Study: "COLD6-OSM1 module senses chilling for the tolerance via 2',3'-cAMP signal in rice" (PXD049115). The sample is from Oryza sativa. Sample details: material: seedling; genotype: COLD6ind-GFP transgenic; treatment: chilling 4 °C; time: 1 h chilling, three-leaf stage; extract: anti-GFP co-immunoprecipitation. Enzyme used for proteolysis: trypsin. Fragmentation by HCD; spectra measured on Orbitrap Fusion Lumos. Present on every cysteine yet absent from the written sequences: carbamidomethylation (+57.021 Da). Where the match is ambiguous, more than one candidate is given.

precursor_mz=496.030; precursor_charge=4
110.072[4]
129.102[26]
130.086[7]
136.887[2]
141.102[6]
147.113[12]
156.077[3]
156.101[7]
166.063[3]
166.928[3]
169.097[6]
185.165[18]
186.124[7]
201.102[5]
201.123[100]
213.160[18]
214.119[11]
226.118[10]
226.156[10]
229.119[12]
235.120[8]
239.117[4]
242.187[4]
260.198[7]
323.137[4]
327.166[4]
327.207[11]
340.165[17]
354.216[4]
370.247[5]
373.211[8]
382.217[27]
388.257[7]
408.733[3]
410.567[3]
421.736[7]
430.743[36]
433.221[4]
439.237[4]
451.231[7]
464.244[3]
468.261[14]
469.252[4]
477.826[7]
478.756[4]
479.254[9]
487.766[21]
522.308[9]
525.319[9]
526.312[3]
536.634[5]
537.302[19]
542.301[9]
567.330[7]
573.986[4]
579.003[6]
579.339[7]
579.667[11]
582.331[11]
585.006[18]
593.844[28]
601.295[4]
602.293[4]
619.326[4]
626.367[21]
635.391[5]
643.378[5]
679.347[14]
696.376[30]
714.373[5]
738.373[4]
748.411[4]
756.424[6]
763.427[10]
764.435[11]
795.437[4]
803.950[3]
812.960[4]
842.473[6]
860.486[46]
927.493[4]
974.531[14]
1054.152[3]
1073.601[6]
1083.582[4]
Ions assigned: {"201.123": "a2", "860.486": "y7", "430.743": "y7++", "696.376": "b6", "593.844": "y10++", "382.217": "y6++", "129.102": "y1-H2O", "487.766": "y8++", "626.367": "y5", "537.302": "y9++", "185.165": "int VL-CO", "213.160": "int VL", "585.006": "y15+++", "340.165": "int PQN", "974.531": "y8", "679.347": "b6-NH3", "468.261": "int KPQN", "229.119": "b2", "147.113": "y1", "582.331": "b5", "327.207": "int NVL", "214.119": "int NV", "764.435": "y13++", "226.156": "int KP", "763.427": "y6", "479.254": "y8-NH3++", "525.319": "y4", "542.301": "y14+++", "373.211": "y6-H2O++", "235.120": "int PH", "186.124": "int NV-CO", "130.086": "y1-NH3", "421.736": "y7-H2O++", "260.198": "y2", "388.257": "y3", "1073.601": "y9", "842.473": "y7-H2O", "370.247": "y3-H2O", "714.373": "int PHTHQL", "643.378": "y11++", "812.960": "y14++", "478.756": "y8-H2O++", "110.072": "imm H", "242.187": "y2-H2O", "795.437": "b7", "239.117": "int HT", "354.216": "int KPQ", "439.237": "int PQNV", "803.950": "y14-H2O++"}
Interpretation: DIKPQNVLVNPHTHQLK
Estimated probability: 99%
Lower-ranked matches: n/a
Modified residues: none | Share of listed intensity explained: 80% | Cleavages seen: 15 of 16 | Neutral mass: 1980.091 Da